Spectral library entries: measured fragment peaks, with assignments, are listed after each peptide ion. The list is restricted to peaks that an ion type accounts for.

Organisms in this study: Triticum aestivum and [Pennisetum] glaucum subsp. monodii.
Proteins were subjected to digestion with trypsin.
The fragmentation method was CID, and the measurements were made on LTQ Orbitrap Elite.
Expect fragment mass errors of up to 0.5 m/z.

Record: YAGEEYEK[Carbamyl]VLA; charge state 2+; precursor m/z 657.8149
203.16/58 = y2
507.32/193 = b8++
556.79/724 = b9++
567.27/49 = y10-H2O++
613.34/590 = b10++
713.49/82 = b6
842.42/74 = b7
996.43/41 = b8-NH3
1013.46/237 = b8
1014.46/44 = b8 13C
1112.48/999 = b9
1113.40/185 = b9 13C
Confidence: highly likely